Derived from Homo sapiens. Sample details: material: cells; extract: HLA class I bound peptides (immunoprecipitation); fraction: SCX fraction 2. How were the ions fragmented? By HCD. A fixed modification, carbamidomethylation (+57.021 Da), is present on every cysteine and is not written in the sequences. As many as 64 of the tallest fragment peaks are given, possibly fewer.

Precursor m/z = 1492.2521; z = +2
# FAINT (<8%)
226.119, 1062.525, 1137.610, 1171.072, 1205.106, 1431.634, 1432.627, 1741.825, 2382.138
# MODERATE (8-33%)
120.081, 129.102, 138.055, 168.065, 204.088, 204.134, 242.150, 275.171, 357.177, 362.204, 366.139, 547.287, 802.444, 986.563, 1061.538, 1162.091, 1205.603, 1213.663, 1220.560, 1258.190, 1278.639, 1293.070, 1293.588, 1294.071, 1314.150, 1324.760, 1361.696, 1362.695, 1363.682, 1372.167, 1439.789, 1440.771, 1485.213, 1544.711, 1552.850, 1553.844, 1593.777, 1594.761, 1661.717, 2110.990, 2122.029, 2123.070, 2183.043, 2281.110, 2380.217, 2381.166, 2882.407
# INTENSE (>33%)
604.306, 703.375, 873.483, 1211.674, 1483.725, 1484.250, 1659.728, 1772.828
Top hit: LQDAFSSIGQSCHLDLPQIAVVGGQSAGK, 99%
Modified residues: only the fixed ones; Monoisotopic mass: 2982.4869 Da; Share of listed intensity explained: 63%; Source protein: Dynamin-2 (DNM2, P50570); Organism: Homo sapiens; Residues the ladder does not order: L1-Q2, S6-I8, G9-H13, P17-Q18, G24-Q25, G28-K29
Ion assignments:
mz,ion
204.13,y2+
275.17,y3+
362.20,y4+
547.29,y6+
604.31,y7+
703.38,y8+
802.44,y9+
873.48,y10+
986.56,y11+
1211.67,y13+
1324.76,y14+
1439.79,y15+
1552.85,y16+
1061.54,y21++
1205.11,y24++
1278.64,y25++
1314.15,y26++
242.15,b2+
357.18,b3+
1431.63,b13+
1544.71,b14+
1659.73,b15+
1772.83,b16+
2110.99,b19+
2281.11,b21+
2380.22,b22+
129.10,y1-H2O+
1362.70,y27-H2O++
1483.73,precursor-NH3++
226.12,int PQ
120.08,immonium F
1432.63,b13+ iso1
1553.84,y16+ iso1